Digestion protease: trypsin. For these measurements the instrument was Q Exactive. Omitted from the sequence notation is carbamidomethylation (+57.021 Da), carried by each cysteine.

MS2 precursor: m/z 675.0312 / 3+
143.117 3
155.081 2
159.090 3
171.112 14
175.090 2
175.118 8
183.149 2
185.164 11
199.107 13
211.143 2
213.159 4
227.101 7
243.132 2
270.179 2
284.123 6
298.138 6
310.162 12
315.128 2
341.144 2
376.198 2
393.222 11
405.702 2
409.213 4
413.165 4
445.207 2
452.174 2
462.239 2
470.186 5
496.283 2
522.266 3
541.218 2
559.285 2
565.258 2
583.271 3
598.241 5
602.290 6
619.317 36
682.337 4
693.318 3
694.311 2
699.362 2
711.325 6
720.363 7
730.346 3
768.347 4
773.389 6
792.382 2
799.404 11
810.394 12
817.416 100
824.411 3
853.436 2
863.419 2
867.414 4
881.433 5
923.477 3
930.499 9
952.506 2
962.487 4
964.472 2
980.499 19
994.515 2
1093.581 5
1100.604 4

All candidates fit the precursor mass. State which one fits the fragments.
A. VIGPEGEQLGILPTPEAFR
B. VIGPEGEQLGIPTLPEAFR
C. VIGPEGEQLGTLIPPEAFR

A - VIGPEGEQLGILPTPEAFR. Matches (b and y ions) = 17 for A, 15 for B and 13 for C.

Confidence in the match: very strong, 99%
Peak identities: internal IG-CO 143.117 | internal GP 155.081 | internal IG 171.112 | y1 175.118 | internal LP-CO 183.149 | a2 185.164 | internal PT 199.107 | internal LP 211.143 | b2 213.159 | internal PE 227.101 | b3 270.179 | internal GPE 284.123 | internal PEA 298.138 | y5++ 310.162 | internal GEQ 315.128 | internal GPEG 341.144 | y3-NH3 376.198 | y3 393.222 | y7++ 409.213 | internal PEGE 413.165 | internal PEAF 445.207 | y4 522.266 | internal PEGEQ 541.218 | y5-NH3 602.290 | y5 619.317 | b7 682.337 | y6 720.363 | b8-H2O 792.382 | y7-H2O 799.404 | b8 810.394 | y7 817.416 | b9 923.477 | y8 930.499 | a10 952.506 | b10-H2O 962.487 | b10 980.499 | b11 1093.581 | y10 1100.604